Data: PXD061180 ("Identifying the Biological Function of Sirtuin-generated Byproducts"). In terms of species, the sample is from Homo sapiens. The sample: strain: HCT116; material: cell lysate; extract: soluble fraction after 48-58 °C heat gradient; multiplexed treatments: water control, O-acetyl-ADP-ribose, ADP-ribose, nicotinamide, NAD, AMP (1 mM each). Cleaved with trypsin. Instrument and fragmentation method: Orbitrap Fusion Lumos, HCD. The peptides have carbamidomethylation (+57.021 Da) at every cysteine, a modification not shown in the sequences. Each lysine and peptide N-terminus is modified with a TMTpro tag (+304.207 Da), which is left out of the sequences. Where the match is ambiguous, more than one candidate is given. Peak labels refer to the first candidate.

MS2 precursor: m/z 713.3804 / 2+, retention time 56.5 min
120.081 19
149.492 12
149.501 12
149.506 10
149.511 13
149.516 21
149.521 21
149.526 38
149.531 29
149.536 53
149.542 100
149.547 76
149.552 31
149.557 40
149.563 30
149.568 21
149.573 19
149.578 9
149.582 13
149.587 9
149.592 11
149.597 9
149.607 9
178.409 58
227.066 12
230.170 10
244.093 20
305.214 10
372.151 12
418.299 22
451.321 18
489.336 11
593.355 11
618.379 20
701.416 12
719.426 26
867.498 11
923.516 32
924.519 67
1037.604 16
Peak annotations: 418.299 [b1]; 489.336 [b2]; 618.379 [b3]; 719.426 [b4]; 923.516 [b6]; 244.093 [y2-H2O]; 372.151 [y3-H2O]; 701.416 [b4-H2O]; 120.081 [Imm-F]; 305.214 [cleaved tag]
Leading candidate: IAETFGLQEN
Reliability: 0.99
Close rivals: -
Calculated mass: 1424.7472 Da; Matched intensity: 19%; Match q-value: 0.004; Protein match: NEDD8 ultimate buster 1 (NUB1, Q9Y5A7); Protein's organism: Homo sapiens; Peptide ends: one end was not made by the enzyme